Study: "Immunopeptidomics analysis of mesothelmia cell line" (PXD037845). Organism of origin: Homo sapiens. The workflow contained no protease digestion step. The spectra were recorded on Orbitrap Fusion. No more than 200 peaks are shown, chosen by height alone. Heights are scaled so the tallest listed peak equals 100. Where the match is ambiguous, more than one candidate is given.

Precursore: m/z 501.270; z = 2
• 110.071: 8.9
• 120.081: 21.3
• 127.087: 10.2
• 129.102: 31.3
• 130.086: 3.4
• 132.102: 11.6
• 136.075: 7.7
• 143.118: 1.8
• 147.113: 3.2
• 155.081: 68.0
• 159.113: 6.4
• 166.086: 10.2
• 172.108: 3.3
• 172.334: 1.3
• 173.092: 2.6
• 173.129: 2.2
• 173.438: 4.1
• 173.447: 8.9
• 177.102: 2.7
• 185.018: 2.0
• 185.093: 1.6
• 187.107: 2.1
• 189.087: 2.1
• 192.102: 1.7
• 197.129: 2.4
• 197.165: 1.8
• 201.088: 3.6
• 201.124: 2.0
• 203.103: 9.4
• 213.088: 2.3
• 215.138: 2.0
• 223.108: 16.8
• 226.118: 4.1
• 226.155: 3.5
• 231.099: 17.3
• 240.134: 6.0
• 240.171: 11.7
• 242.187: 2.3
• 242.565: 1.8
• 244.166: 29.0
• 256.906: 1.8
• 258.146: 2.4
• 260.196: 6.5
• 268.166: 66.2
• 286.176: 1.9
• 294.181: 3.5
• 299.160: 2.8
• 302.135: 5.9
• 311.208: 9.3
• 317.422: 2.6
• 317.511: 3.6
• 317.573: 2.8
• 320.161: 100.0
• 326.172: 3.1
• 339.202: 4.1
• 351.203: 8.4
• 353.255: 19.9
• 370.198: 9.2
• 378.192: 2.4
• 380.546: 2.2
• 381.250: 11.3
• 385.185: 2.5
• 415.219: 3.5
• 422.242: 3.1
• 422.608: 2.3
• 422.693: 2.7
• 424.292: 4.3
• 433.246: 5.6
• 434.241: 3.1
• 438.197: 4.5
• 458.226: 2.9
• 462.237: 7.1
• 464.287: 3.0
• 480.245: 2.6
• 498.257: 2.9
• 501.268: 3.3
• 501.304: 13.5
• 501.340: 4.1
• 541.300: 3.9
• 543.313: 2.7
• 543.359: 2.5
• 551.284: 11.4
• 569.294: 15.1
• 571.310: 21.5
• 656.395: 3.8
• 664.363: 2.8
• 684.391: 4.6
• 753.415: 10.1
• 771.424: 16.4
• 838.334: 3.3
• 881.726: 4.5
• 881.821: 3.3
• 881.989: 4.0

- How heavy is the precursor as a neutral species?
  Neutral mass = 2 × (m/z − 1.00728) = 1000.525 Da.

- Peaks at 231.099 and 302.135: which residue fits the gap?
  The residue mass of alanine (A) is 71.037, which matches the gap of 71.036.

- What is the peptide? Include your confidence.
  TEAPGLIPGF
Posterior probability: 99%

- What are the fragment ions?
  - 120.081: imm(F)
- 166.086: y(1)
- 203.103: a(2)
- 213.088: b(2)-H2O
- 223.108: y(2)
- 226.118: int(APG)
- 231.099: b(2)
- 268.166: int(PGL)
- 302.135: b(3)
- 320.161: y(3)
- 339.202: int(APGL)
- 381.250: int(PGLI)
- 433.246: y(4)
- 438.197: b(5)-H2O
- 501.268: prec²⁺
- 541.300: a(6)
- 551.284: b(6)-H2O
- 569.294: b(6)
- 664.363: b(7)-H2O

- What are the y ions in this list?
  y1, y2, y3 and y4.

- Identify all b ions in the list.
  b2, b3 and b6.

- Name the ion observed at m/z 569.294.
  The peak at m/z 569.294 belongs to b(6), i.e. the first 6 residues (TEAPGL), charge 1+.